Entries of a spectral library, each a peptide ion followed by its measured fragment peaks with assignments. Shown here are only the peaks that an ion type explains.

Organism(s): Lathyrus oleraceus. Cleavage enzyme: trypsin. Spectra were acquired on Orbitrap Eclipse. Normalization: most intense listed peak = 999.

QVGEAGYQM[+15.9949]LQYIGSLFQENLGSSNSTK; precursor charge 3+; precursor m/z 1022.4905
(120.080 195) [imm. F]
(136.075 435) [imm. Y]
(187.071 147) [int. GE]
(200.139 163) [a2]
(228.134 106) [b2]
(242.149 129) [int. LQ]
(258.108 118) [int. QE]
(276.134 144) [int. FQ]
(335.192 148) [y3]
(389.186 156) [int. QM[+15.9949]L]
(397.171 112) [b4-NH3]
(414.198 101) [b4]
(449.234 129) [y4]
(468.210 116) [b5-NH3]
(485.236 108) [b5]
(525.231 164) [b6-NH3]
(536.268 215) [y5]
(542.255 94) [b6]
(623.300 292) [y6]
(662.309 122) [y7-H2O]
(663.292 94) [y7-NH3]
(680.320 999) [y7]
(687.314 95) [b7-H2O]
(688.295 93) [b7-NH3]
(705.322 173) [b7]
(793.405 359) [y8]
(815.374 102) [b8-H2O]
(833.381 203) [b8]
(889.443 112) [y9-H2O]
(907.449 583) [y9]
(962.404 111) [b9-H2O]
(963.396 204) [b9-NH3]
(980.415 353) [b9]
(1018.476 127) [y10-H2O]
(1036.492 678) [y10]
(1093.497 271) [b10]
(1147.527 301) [y11-NH3]
(1164.551 476) [y11]
(1203.546 112) [b11-H2O]
(1204.547 126) [b11-H2O iso1]
(1221.558 409) [b11]
(1311.619 796) [y12]
(1367.603 147) [b12-NH3]
(1384.624 228) [b12]
(1424.700 139) [y13]
(1511.737 124) [y14]
(1551.736 113) [y15-NH3]
(1568.757 443) [y15]
Probability: 0.99

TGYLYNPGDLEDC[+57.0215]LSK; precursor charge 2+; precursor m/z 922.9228
(136.075 401) [imm. Y]
(147.113 20) [y1]
(234.144 72) [y2]
(249.159 69) [int. YL-CO]
(270.107 20) [int. PGD]
(277.154 54) [int. YL]
(278.115 35) [int. YN]
(322.139 457) [b3]
(334.176 43) [int. GYL]
(407.229 56) [a4]
(417.214 33) [b4-H2O]
(435.223 138) [b4]
(507.259 108) [y4]
(512.237 45) [int. PGDLE]
(567.260 50) [y10++]
(567.761 58) [y10++ iso1]
(570.292 46) [a5]
(598.287 57) [b5]
(622.285 95) [y5]
(627.263 65) [int. PGDLED]
(695.309 87) [b6-NH3]
(751.331 54) [y6]
(809.375 23) [b7]
(864.410 81) [y7]
(914.416 35) [p-NH3++]
(979.448 44) [y8]
(1036.461 96) [y9]
(1115.501 54) [y10-H2O]
(1133.513 710) [y10]
(1134.516 999) [y10 iso1]
(1230.535 49) [y11-NH3]
(1247.557 217) [y11]
(1410.611 104) [y12]
Probability: 0.99

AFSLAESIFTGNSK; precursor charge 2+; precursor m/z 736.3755
(120.081 605) [imm. F]
(129.102 62) [y1-H2O]
(173.129 357) [int. SL-CO]
(191.118 999) [a2]
(201.087 82) [int. AE]
(201.124 165) [int. SL]
(219.113 406) [b2]
(234.145 116) [y2]
(235.108 64) [int. FS]
(254.151 102) [int. SLA-H2O]
(272.161 180) [int. SLA]
(288.135 702) [b3-H2O]
(306.146 591) [b3]
(330.180 104) [y3-H2O]
(348.190 143) [y3]
(388.186 49) [y4-NH3]
(391.236 77) [a4]
(401.216 246) [b4-H2O]
(405.211 401) [y4]
(419.230 90) [b4]
(462.273 72) [a5]
(472.253 74) [b5-H2O]
(488.247 74) [y5-H2O]
(489.236 99) [y5-NH3]
(490.266 63) [b5]
(506.259 567) [y5]
(619.306 53) [b6]
(635.314 64) [y6-H2O]
(653.327 726) [y6]
(706.346 66) [b7]
(766.410 272) [y7]
(835.431 50) [y8-H2O]
(853.444 543) [y8]
(964.475 94) [y9-H2O]
(982.486 557) [y9]
(1035.512 57) [y10-H2O]
(1053.523 634) [y10]
(1166.606 103) [y11]
(1253.637 130) [y12]
Probability: 0.99